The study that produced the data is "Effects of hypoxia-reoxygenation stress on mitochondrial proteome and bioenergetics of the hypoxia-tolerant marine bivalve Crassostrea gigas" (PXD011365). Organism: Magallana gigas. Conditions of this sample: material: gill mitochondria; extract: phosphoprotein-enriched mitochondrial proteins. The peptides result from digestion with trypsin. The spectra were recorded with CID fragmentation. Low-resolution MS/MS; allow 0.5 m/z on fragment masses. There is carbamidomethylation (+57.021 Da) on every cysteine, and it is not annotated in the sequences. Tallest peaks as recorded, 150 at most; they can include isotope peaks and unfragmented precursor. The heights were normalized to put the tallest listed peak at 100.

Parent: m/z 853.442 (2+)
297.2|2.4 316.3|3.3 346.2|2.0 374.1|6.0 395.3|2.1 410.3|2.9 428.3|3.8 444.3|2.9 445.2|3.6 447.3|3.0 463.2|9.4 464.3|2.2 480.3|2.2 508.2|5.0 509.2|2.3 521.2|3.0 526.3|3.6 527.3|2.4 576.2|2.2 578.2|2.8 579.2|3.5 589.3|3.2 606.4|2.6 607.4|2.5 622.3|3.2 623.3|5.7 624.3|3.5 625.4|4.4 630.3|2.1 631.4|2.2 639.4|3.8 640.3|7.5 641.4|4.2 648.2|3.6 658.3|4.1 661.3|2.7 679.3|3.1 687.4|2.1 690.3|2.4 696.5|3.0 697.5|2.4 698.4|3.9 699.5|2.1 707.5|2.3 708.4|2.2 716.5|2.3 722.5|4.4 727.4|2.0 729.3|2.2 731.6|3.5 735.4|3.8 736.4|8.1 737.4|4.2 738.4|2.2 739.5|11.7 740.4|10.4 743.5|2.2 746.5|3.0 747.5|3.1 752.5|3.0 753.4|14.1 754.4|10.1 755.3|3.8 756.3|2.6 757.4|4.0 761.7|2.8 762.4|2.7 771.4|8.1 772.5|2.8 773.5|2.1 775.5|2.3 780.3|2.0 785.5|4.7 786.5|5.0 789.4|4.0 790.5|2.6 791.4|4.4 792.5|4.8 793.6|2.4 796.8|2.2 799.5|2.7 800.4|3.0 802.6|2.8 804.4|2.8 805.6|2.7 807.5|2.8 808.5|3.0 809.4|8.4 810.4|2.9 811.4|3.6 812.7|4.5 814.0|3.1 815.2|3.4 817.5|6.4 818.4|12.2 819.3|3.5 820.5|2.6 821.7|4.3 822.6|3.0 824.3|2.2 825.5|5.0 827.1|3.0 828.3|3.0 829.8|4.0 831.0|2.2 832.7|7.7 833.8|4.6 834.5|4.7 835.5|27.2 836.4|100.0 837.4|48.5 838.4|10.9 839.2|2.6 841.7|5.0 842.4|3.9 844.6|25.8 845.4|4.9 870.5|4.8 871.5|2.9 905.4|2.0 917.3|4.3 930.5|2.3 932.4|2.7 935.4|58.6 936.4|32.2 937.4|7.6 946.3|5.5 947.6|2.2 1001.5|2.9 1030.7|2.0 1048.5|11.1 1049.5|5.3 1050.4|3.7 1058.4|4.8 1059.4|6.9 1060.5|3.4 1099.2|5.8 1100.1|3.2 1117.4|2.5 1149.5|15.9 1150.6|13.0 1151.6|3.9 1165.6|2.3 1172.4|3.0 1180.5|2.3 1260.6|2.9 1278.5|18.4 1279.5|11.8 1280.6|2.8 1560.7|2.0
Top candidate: LNSIETIVPYEYHK [very strong]
Chemical formula: C79H120N18O24
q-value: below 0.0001
From protein: Transmembrane 9 superfamily member (CGI_10008014, K1P7L5)
Residues: 48-61
Species: Magallana gigas
Marked peaks: 576.2 (y4) | 836.4 (y6) | 935.4 (y7) | 1048.5 (y8) | 1149.5 (y9) | 1278.5 (y10) | 658.3 (b6) | 771.4 (b7) | 870.5 (b8) | 818.4 (y6-H2O) | 753.4 (b7-H2O) | 630.3 (a6) | 844.6 (prec-H2O++) | 772.5 (b7 M+1) | 837.4 (y6 M+1) | 871.5 (b8 M+1) | 936.4 (y7 M+1) | 1049.5 (y8 M+1) | 1150.6 (y9 M+1) | 1279.5 (y10 M+1)